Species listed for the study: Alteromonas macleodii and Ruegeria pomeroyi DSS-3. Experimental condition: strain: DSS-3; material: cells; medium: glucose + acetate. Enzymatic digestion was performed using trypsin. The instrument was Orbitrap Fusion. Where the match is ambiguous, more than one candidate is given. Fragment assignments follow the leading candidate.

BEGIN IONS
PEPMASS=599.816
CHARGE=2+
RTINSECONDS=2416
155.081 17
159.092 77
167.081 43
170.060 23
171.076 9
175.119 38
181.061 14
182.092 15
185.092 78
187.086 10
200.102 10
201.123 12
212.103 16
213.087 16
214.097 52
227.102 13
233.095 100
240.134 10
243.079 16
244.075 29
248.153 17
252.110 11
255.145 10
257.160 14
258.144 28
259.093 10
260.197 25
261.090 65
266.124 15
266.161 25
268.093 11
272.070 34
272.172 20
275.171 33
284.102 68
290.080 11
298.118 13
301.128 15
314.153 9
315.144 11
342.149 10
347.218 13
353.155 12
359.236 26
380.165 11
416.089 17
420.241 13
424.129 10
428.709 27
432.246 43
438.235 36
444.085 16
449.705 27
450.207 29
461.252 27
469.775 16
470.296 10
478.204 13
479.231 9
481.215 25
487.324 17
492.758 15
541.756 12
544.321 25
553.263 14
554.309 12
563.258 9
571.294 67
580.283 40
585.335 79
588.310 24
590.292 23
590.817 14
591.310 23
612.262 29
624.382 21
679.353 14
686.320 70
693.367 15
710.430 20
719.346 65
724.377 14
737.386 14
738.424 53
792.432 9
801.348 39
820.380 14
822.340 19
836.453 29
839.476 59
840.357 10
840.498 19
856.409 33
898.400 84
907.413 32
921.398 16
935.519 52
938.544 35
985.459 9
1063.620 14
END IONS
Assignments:
* 260.197 = y2 +IK
* 487.324 = y4 +QV
* 624.382 = y5 +H
* 738.424 = y6 +N
* 839.476 = y7 +T
* 420.241 = y7++
* 938.544 = y8 +V
* 469.775 = y8++
* 261.090 = b2 +EM
* 470.296 = y4-NH3
* 243.079 = b2-H2O
* 342.149 = b3-H2O
* 233.095 = a2
* 353.155 = internal TNH
* 380.165 = internal NHQ
* 481.215 = internal TNHQ
Candidates, best first: {"EMVTNHQVIK": "near certain"}
PTMs: none | Theoretical neutral mass: 1197.6176 Da | Bond coverage: 6 of 9 | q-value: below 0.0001 | Species: Ruegeria pomeroyi
Likely co-fragmented peptide: EC(cam)STEEWQK [z=2] - y2 275.171, b2 290.080, y3 461.252, y4 590.292, y6 820.380, y7 907.413